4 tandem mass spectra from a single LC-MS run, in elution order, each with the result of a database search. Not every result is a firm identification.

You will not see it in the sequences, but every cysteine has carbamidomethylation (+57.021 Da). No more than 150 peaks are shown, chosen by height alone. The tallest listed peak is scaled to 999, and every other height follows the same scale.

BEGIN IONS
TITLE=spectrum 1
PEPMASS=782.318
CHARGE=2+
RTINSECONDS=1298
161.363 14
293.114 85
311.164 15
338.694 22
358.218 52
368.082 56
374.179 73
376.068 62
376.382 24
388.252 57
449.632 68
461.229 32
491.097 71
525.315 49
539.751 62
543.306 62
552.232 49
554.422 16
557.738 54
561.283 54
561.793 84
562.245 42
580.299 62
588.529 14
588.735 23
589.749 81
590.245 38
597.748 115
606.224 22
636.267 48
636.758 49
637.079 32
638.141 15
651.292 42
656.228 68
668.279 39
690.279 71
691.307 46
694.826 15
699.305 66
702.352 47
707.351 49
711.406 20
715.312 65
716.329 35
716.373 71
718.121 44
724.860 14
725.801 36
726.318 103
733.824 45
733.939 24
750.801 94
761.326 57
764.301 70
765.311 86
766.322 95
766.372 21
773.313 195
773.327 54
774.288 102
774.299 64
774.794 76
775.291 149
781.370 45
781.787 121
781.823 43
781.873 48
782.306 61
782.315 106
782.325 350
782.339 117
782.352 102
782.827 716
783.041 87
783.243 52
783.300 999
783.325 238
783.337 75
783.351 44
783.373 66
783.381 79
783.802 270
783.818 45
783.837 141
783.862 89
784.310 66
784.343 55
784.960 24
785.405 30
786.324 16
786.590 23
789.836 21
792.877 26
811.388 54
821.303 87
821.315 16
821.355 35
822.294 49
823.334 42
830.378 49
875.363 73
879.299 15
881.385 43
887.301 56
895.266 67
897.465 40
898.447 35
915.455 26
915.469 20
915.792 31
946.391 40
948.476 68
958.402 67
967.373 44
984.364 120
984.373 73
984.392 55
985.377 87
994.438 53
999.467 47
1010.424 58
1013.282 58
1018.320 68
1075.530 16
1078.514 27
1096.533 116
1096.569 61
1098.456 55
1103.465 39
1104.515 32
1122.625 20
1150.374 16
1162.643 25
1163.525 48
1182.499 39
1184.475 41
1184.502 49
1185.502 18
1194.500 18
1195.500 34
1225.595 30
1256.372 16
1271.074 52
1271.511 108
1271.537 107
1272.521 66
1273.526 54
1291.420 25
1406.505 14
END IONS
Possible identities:
1. YESSLYSQEY[+79.9663]SK 0.45
2. YESSLYSQEYS[+79.9663]K 0.10
Neutral mass: 1562.621 Da
Marked peaks for the leading candidate:
ion	m/z
b2	293.114
b5-18	562.245
y4	606.224
y10^2+	636.267
precursor-18^2+	773.313
precursor^2+	782.315
y6	821.303
b8	958.402
y7	984.373
y7 isotope	985.377
y9	1184.475
y10	1271.511
y10 isotope	1272.521
y10 2nd isotope	1273.526

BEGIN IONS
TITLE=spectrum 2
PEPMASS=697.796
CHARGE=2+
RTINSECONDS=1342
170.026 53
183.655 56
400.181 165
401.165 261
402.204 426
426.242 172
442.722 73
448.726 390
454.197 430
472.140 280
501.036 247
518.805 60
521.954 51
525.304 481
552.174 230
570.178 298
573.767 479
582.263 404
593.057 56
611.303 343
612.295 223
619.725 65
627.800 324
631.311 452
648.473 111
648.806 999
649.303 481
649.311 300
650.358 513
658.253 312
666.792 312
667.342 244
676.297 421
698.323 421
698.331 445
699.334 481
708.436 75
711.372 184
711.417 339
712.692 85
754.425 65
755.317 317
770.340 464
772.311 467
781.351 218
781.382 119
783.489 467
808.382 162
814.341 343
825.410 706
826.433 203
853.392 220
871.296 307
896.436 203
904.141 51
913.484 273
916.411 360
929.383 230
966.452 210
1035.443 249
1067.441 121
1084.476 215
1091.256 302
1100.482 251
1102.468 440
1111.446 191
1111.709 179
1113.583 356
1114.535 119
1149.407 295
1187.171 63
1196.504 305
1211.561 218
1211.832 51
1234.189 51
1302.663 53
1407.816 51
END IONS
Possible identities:
1. PVSAAVDANASES[+79.9663]P 0.95
2. PVSAAVDANAS[+79.9663]ESP 0.05
Backbone bonds with an ion: 6 of 13 | Source protein: Golgi reassembly-stacking protein 2 (GORASP2, Q9H8Y8) | Location: 439-452 | Neutral mass: 1393.577 Da
Marked peaks for the leading candidate:
ion	m/z
int(VDAN)	400.181
y4-98	401.165
b5	426.242
b6	525.304
y5-18	552.174
y5	570.178
precursor-98^2+	648.806
precursor-98^2+ isotope	649.303
precursor-98^2+ isotope	649.311
b8	711.372
y8-98	772.311
b9-17	808.382
b9	825.410
b10	896.436
b11-17	966.452
y12-98	1100.482
y11	1111.446

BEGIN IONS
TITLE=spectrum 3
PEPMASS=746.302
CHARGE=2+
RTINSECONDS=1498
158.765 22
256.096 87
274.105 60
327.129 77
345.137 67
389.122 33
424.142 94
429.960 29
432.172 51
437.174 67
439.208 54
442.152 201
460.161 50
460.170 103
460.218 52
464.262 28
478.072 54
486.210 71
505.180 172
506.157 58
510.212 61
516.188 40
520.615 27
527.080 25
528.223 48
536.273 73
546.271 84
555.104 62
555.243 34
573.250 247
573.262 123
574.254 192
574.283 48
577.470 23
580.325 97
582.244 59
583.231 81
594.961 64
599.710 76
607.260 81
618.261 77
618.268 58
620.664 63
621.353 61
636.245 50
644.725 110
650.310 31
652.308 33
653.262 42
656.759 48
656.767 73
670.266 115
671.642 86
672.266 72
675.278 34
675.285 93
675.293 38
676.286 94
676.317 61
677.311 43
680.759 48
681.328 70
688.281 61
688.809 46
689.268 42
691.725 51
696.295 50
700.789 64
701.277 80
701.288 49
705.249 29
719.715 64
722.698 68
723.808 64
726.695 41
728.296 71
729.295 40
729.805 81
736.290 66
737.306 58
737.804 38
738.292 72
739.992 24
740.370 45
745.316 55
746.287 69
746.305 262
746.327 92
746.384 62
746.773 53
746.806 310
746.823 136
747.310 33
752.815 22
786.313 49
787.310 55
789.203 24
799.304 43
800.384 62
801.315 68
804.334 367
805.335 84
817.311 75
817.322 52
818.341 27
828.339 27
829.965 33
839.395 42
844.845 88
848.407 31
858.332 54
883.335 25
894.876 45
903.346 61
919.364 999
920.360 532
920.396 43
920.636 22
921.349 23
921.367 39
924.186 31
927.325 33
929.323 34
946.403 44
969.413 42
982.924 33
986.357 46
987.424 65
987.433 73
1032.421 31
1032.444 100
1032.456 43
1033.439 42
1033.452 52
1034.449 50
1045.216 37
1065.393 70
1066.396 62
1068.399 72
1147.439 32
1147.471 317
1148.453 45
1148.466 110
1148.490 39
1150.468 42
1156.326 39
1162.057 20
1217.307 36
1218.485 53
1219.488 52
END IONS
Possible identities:
1. GSEADIDEGLY[+79.9663]SR 0.99
Backbone bonds with an ion: 8 of 12 | Source protein: Ubiquitin-like modifier-activating enzyme 1 (UBA1, P22314) | Location: 45-57 | Neutral mass: 1490.589 Da
Marked peaks:
ion	m/z
b3-18	256.096
b3	274.105
b4-18	327.129
b4	345.137
a5	432.172
b5-18	442.152
b5	460.170
y3	505.180
b6-18	555.243
b6	573.250
b6 isotope	574.254
y4	618.268
b7-18	670.266
y5	675.285
b7	688.281
precursor-18^2+	737.306
precursor-18^2+ isotope	737.804
precursor^2+	746.305
y6-18	786.313
y6-17	787.310
b8-18	799.304
y6	804.334
y6 isotope	805.335
b8	817.322
y7	919.364
y7 isotope	920.360
b10-18	969.413
b10	987.424
y8	1032.444
y8 isotope	1033.439
y8 isotope	1033.452
y8 2nd isotope	1034.449
y9	1147.471
y9 isotope	1148.466

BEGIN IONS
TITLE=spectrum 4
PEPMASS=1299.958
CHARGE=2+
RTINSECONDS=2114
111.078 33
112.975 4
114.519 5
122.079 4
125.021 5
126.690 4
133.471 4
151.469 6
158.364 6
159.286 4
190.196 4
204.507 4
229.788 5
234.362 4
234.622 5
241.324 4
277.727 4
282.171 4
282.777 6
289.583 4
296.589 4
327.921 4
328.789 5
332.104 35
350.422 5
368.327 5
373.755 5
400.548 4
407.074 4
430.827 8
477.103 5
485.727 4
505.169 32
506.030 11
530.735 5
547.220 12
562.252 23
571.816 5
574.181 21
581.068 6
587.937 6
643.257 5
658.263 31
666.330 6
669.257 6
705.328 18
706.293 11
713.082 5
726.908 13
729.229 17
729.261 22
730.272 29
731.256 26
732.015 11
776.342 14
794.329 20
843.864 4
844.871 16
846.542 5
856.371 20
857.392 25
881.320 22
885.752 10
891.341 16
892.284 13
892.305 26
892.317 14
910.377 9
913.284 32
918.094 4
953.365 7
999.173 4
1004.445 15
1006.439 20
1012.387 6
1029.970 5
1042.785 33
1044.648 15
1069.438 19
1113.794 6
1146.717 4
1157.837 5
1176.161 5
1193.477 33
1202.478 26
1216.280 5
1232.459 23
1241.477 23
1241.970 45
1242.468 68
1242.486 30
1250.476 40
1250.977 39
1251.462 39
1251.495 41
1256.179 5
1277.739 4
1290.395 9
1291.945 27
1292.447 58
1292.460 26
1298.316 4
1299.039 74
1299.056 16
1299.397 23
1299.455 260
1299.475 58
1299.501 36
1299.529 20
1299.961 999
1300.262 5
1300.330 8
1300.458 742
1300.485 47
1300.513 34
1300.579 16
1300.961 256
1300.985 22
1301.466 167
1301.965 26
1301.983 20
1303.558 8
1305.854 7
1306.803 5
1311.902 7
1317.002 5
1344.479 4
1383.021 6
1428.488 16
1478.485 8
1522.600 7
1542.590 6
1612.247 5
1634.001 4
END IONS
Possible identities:
1. EMDESLANLS[+79.9663]EDEYYS[+79.9663]EEER at M+1 0.20
2. EMDES[+79.9663]LANLSEDEYYS[+79.9663]EEER at M+1 0.15
Neutral mass: 2597.901 Da (M+1 peak)
Marked peaks for the leading candidate:
ion	m/z
b4	505.169
y4	562.252
b5-18	574.181
y6-98	794.329
y6	892.305
precursor-98^2+	1250.476
precursor-98^2+ isotope	1250.977
precursor^2+	1299.455
y10	1428.488

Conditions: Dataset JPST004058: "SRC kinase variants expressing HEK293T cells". Species of origin: Homo sapiens. Lysate digested with EasyPep Mini kit; phosphopeptides enriched with High-Select TiO2 kit; LC-MS/MS. Recorded for this sample: strain: HEK293T; material: cell lysate; extract: TiO2 phosphopeptide enrichment. The digesting enzyme was trypsin.